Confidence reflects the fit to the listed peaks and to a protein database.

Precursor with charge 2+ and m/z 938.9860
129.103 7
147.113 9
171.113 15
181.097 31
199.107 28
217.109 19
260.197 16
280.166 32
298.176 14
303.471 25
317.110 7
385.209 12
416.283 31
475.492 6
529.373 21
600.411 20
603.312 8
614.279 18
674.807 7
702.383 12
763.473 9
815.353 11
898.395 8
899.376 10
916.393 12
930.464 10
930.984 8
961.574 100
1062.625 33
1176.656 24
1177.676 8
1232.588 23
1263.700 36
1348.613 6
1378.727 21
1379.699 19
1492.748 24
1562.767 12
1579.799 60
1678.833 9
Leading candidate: PTVSNDSNTPTYALGVLK
Estimated probability: 0.99
Lower-ranked matches: none close
Chemical formula: C82H133N21O29
Theoretical neutral mass: 1875.9578 Da
Precursor error: -0.2 ppm
Explained intensity: 84%
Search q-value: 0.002
Order not fixed by the main ion series: P1-T2, P10-T11, G15-V16
Ions assigned:
y1-H2O	129.103
y1	147.113
a2	171.113
b2-H2O	181.097
b2	199.107
y2	260.197
b3-H2O	280.166
b3	298.176
int. SND	317.110
b4	385.209
y4	416.283
y5	529.373
y6	600.411
int. PTYALG	603.312
b6	614.279
y7	763.473
b8	815.353
b9-H2O	898.395
b9-NH3	899.376
b9	916.393
prec-NH3^2+	930.464
y9	961.574
y10	1062.625
y11	1176.656
y12	1263.700
b13	1348.613
y13	1378.727
y14	1492.748
y15-NH3	1562.767
y15	1579.799
y16	1678.833

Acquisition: The material is from Drosophila melanogaster. Conditions of this sample: material: cultured cells; medium: Schneider's Drosophila medium; time: 48 h. The peptides result from digestion with trypsin. For these measurements the instrument was Q Exactive HF and fragmentation was done by HCD.